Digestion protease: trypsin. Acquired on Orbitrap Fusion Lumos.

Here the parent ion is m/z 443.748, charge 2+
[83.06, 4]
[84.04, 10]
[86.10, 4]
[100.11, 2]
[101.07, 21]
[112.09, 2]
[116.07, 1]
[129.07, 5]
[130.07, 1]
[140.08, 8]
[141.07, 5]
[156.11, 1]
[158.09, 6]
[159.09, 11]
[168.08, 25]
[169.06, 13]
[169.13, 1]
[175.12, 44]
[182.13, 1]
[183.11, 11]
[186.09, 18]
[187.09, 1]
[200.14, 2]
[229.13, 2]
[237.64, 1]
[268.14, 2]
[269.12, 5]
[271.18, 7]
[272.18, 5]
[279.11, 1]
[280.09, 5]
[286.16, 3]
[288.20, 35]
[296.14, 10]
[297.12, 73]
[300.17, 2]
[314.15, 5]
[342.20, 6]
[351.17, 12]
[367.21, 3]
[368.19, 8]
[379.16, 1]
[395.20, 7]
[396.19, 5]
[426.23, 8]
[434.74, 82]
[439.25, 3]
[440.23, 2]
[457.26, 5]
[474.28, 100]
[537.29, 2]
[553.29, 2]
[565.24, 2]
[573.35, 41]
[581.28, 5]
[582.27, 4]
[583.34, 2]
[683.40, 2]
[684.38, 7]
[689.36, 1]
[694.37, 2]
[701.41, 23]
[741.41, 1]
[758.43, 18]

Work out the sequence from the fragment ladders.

From precursor m/z 443.748 and charge 2+, the neutral mass comes to 885.481 Da.

The y series goes from the C-terminus, and its starting value is water plus a proton (19.018):
y1 175.12: +156.10 = R
y2 288.20: +113.08 = L/I
y3 474.28: +186.08 = W
y4 573.35: +99.07 = V
y5 701.41: +128.06 = Q
y6 758.43: +57.02 = G
Subtracting the last y ion from MH+: 128.06 = Q

b series | from N-terminus | start H+ (1.007):
b2 186.09: +185.08 = a mass that would fit A + N, or G + Q
b3 314.15: +128.06 = Q

The matching sequence is QGQVWIR, which has a calculated mass of 885.482 Da. Caveat: nothing in these steps tells L from I.

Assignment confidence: near certain
Fragment annotation:
imm Q-NH3	84.04
imm L/I	86.10
a1	101.07
imm R-NH3	112.09
a2	158.09
imm W	159.09
b2-H2O	168.08
b2-NH3	169.06
y1	175.12
b2	186.09
y2-NH3	271.18
internal WI-CO	272.18
internal VW	286.16
y2	288.20
b3-H2O	296.14
b3-NH3	297.12
internal WI	300.17
b3	314.15
b4-H2O	395.20
b4-NH3	396.19
parent-H2O++	434.74
y3-NH3	457.26
y3	474.28
y4	573.35
b5-H2O	581.28
b5-NH3	582.27
y5-NH3	684.38
b6-H2O	694.37
y5	701.41
y6-NH3	741.41
y6	758.43